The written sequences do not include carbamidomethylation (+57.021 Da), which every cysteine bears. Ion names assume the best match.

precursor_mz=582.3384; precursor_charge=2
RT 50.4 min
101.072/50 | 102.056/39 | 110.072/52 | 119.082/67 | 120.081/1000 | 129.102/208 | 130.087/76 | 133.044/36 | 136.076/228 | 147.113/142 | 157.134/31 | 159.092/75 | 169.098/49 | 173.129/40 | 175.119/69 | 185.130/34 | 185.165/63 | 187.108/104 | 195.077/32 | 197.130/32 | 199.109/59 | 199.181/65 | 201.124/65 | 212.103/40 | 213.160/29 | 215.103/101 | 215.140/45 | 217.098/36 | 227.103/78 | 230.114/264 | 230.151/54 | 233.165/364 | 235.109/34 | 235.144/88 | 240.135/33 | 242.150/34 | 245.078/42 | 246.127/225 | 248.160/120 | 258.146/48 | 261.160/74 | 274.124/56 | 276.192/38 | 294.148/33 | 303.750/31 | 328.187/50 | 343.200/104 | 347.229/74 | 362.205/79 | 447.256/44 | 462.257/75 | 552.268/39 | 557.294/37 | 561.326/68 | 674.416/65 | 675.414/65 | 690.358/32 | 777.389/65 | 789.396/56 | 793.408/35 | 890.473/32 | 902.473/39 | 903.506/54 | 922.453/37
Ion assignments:
immonium F	120.081
a2+	233.165
TQ internal	230.114
y1-H2O+	129.102
y1+	147.113
y2+	248.160
VD-CO internal	187.108
ITQ internal	343.200
VD internal	215.103
b3+	362.205
y1-NH3+	130.087
y4+	462.257
y3+	347.229
b2+	261.160
y5+	561.326
VT internal	201.124
y6+	674.416
IV-CO internal	185.165
y2-H2O+	230.151
y8+	903.506
immonium Q	101.072
IVD internal	328.187
IT internal	215.140
TQ-H2O internal	212.103
VT-CO internal	173.129
QI internal	242.150
IT-H2O internal	197.130
IV internal	213.160
Rank 1: FITQIVDVTK
Probability: 99%
Also possible: nothing close
Modified residues: none; Elemental formula: C54H90N12O16; Intensity explained: 63%; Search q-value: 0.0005; Protein: Titin (sls, Q9I7U4); Residues: 3265-3274; Taxon: Drosophila melanogaster; Stretches of unproven order: F1-I2

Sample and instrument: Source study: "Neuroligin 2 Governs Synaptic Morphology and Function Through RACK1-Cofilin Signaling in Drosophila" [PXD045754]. This sample is of Drosophila melanogaster origin. Recorded for this sample: extract: affinity pull-down. The sample was digested using trypsin. The fragmentation method was HCD, and the measurements were made on Q Exactive.